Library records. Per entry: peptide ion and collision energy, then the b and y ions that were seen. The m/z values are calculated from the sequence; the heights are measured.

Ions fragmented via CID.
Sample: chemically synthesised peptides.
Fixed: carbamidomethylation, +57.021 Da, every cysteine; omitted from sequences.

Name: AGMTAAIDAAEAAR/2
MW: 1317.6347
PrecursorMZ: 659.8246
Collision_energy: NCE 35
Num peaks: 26
246.156 6 y(2)
260.106 2 b(3)
317.193 14 y(3)
361.154 8 b(4)
432.191 17 b(5)
444.233 4 y(9)^2
446.236 32 y(4)
479.751 4 y(10)^2
503.228 27 b(6)
517.273 26 y(5)
530.275 8 y(11)^2
588.310 37 y(6)
595.795 9 y(12)^2
616.312 40 b(7)
624.306 7 y(13)^2
703.337 100 y(7)
731.339 14 b(8)
802.376 13 b(9)
816.421 85 y(8)
873.413 17 b(10)
887.458 86 y(9)
958.495 31 y(10)
1002.456 10 b(11)
1059.543 11 y(11)
1073.493 9 b(12)
1144.530 10 b(13)

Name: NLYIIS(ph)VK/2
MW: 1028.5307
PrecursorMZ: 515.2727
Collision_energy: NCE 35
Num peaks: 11
228.134 31 b(2)
391.198 28 b(3)
401.709 4 y(6)^2
413.180 18 y(3)
458.251 11 y(7)^2
504.282 15 b(4)
526.264 11 y(4)
617.366 9 b(5)
639.348 34 y(5)
802.411 100 y(6)
883.432 1 b(7)

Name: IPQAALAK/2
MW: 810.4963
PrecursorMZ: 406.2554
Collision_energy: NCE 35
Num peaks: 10
147.113 1 y(1)
211.144 4 b(2)
218.150 1 y(2)
301.187 3 y(6)^2
339.203 2 b(3)
349.713 100 y(7)^2
473.308 4 y(5)
601.367 12 y(6)
665.398 2 b(7)
698.420 13 y(7)

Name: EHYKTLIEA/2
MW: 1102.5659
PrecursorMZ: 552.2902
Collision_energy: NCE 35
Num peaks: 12
219.098 31 y(2)
267.109 27 b(2)
332.182 21 y(3)
430.172 19 b(3)
443.245 8 b(7)^2
445.266 4 y(4)
487.769 29 y(8)^2
507.766 100 b(8)^2
674.408 42 y(6)
772.399 12 b(6)
837.472 90 y(7)
885.483 50 b(7)

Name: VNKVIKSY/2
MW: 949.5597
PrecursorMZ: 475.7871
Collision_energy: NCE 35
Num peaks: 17
182.081 28 y(1)
214.119 28 b(2)
269.113 54 y(2)
341.734 15 b(6)^2
342.214 35 b(3)
369.231 32 y(6)^2
385.250 48 b(7)^2
397.208 51 y(3)
426.253 71 y(7)^2
441.282 60 b(4)
510.292 72 y(4)
554.366 54 b(5)
609.361 100 y(5)
682.461 37 b(6)
737.456 82 y(6)
769.493 11 b(7)
851.499 9 y(7)

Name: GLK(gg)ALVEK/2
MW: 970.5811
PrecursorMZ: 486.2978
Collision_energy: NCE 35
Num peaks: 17
147.113 8 y(1)
171.113 7 b(2)
242.648 14 b(4)^2
244.658 1 y(4)^2
276.155 22 y(2)
280.176 1 y(5)^2
299.190 2 b(5)^2
348.724 2 b(6)^2
375.224 34 y(3)
401.245 100 y(6)^2
413.251 66 b(3)
457.787 88 y(7)^2
559.345 68 y(5)
597.372 32 b(5)
696.440 38 b(6)
801.483 28 y(6)
825.483 28 b(7)

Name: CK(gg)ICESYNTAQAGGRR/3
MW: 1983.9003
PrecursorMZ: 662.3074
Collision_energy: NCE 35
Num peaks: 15
358.202 2 y(7)^2
403.176 5 b(2)
408.725 1 y(8)^2
465.747 2 y(9)^2
516.300 7 y(5)
547.279 3 y(10)^2
590.794 18 y(11)^2
635.763 1 b(9)^2
644.359 4 y(6)
655.316 5 y(12)^2
735.311 84 b(11)^2
791.873 100 y(14)^2
805.333 1 b(5)
905.902 1 b(15)^2
912.942 3 y(15)^2

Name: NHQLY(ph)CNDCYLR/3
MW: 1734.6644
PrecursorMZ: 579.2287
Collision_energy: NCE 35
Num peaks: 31
175.119 32 y(1)
226.137 11 y(3)^2
247.130 17 b(4)^2
252.109 5 b(2)
288.203 41 y(2)
306.152 10 y(4)^2
363.666 19 y(5)^2
368.644 68 b(5)^2
380.168 8 b(3)
420.687 22 y(6)^2
448.660 45 b(6)^2
451.266 82 y(3)
493.252 91 b(4)
500.702 80 y(7)^2
505.681 45 b(7)^2
563.195 100 b(8)^2
611.297 71 y(4)
622.217 36 y(8)^2
643.210 32 b(9)^2
678.759 15 y(9)^2
724.742 28 b(10)^2
726.324 53 y(5)
736.281 82 b(5)
742.789 8 y(10)^2
781.284 71 b(11)^2
811.318 4 y(11)^2
840.367 36 y(6)
896.312 20 b(6)
1000.398 14 y(7)
1010.355 24 b(7)
1125.382 9 b(8)

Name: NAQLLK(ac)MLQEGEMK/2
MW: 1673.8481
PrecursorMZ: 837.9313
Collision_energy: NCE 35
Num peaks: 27
278.153 13 y(2)
314.146 13 b(3)
407.196 11 y(3)
427.230 15 b(4)
464.217 31 y(4)
540.314 20 b(5)
541.805 2 b(9)^2
568.278 2 y(9)^2
593.260 55 y(5)
624.820 2 y(10)^2
681.362 2 y(11)^2
710.420 39 b(6)
721.319 67 y(6)
745.391 27 y(12)^2
780.910 5 y(13)^2
841.460 4 b(7)
954.544 43 b(8)
965.443 100 y(8)
1082.603 31 b(9)
1135.549 85 y(9)
1211.645 31 b(10)
1248.633 46 y(10)
1268.667 19 b(11)
1361.717 25 y(11)
1397.709 23 b(12)
1489.775 2 y(12)
1528.750 14 b(13)

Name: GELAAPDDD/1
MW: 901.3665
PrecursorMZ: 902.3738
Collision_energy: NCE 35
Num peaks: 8
364.099 2 y(3)
442.230 11 b(5)
461.151 100 y(4)
532.189 26 y(5)
603.226 9 y(6)
654.309 2 b(7)
716.310 11 y(7)
769.336 11 b(8)

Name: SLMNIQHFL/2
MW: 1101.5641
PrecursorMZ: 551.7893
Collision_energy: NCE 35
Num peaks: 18
201.123 27 b(2)
279.170 26 y(2)
332.164 11 b(3)
386.211 3 y(6)^2
412.708 3 b(7)^2
416.229 58 y(3)
446.207 13 b(4)
451.731 100 y(7)^2
486.242 70 b(8)^2
508.273 14 y(8)^2
544.288 57 y(4)
559.291 16 b(5)
657.372 26 y(5)
687.349 20 b(6)
771.415 62 y(6)
824.408 38 b(7)
902.455 81 y(7)
971.477 16 b(8)

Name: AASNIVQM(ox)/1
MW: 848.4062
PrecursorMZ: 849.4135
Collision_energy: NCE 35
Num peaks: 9
294.112 37 y(2)
344.156 2 b(4)
393.180 46 y(3)
457.241 29 b(5)
506.264 13 y(4)
556.309 50 b(6)
620.307 10 y(5)
684.367 100 b(7)
707.339 22 y(6)

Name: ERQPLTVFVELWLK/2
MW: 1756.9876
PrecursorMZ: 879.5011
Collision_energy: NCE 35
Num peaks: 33
260.197 2 y(2)
286.151 6 b(2)
414.210 12 b(3)
446.276 15 y(3)
486.269 4 b(8)^2
511.262 4 b(4)
517.308 2 y(8)^2
535.803 12 b(9)^2
559.360 23 y(4)
600.325 12 b(10)^2
624.346 12 b(5)
656.867 15 b(11)^2
672.900 10 y(11)^2
688.403 17 y(5)
725.394 10 b(6)
736.929 10 y(12)^2
749.906 17 b(12)^2
787.471 12 y(6)
806.448 27 b(13)^2
814.980 100 y(13)^2
824.462 25 b(7)
934.540 19 y(7)
971.531 17 b(8)
1033.608 4 y(8)
1070.599 27 b(9)
1134.656 10 y(9)
1199.642 50 b(10)
1247.740 4 y(10)
1312.726 58 b(11)
1344.793 15 y(11)
1472.851 12 y(12)
1498.805 21 b(12)
1611.889 15 b(13)

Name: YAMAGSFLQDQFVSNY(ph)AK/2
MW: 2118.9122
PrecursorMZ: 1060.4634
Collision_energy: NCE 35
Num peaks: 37
366.148 2 b(3)
437.185 3 b(4)
461.180 9 y(3)
494.207 2 b(5)
575.223 17 y(4)
576.242 3 y(9)^2
581.239 9 b(6)
640.271 4 y(10)^2
662.255 100 y(5)
696.813 8 y(11)^2
728.307 5 b(7)
761.323 29 y(6)
770.348 46 y(12)^2
841.391 14 b(8)
842.374 10 y(14)^2
877.893 19 y(15)^2
908.391 37 y(7)
943.413 34 y(16)^2
969.450 31 b(9)
978.932 15 y(17)^2
1036.450 11 y(8)
1084.477 21 b(10)
1151.477 56 y(9)
1212.535 11 b(11)
1279.535 10 y(10)
1359.604 17 b(12)
1392.620 55 y(11)
1458.672 48 b(13)
1539.688 28 y(12)
1545.704 5 b(14)
1626.720 9 y(13)
1659.747 5 b(15)
1683.741 22 y(14)
1754.779 4 y(15)
1885.819 1 y(16)
1902.777 7 b(16)
1973.814 5 b(17)